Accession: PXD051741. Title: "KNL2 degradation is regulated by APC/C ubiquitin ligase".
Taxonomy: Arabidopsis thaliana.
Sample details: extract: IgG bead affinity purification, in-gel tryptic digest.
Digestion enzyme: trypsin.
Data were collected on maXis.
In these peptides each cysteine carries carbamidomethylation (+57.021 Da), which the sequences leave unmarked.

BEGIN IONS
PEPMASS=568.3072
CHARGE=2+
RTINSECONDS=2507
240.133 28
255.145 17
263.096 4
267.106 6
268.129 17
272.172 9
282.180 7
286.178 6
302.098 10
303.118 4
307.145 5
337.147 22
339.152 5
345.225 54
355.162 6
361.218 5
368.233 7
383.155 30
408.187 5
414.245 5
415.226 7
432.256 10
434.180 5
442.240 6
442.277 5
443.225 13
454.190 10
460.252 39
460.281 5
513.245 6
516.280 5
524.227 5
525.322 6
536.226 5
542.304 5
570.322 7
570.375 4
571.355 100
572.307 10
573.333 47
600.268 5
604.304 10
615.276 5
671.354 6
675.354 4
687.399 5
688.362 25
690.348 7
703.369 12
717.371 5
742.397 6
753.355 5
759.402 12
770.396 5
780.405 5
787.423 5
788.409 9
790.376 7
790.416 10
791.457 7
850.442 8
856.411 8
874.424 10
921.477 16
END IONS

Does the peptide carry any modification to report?
The answer is no.

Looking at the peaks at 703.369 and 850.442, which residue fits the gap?
A residue mass of 147.068, that of phenylalanine (F), matches the observed gap of 147.073.

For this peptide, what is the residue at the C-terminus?
That is arginine (R).

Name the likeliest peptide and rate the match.
TLAFVGDSLGR - 99%

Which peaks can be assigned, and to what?
345.225	y3
432.256	y4
604.304	y6
703.369	y7
850.442	y8
921.477	y9
286.178	b3
414.245	y4-H2O

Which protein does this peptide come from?
Protein trichome birefringence-like 16 (TBL16, F4K5L5), residues 281 to 291 (other genes whose proteins hold it: 3).

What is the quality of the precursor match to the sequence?
The calculated m/z equals 568.3089; accordingly, the error equals -3.1 ppm.

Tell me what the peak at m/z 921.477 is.
The signal at m/z 921.477 corresponds to y9, namely the last 9 residues (AFVGDSLGR), charge 1+.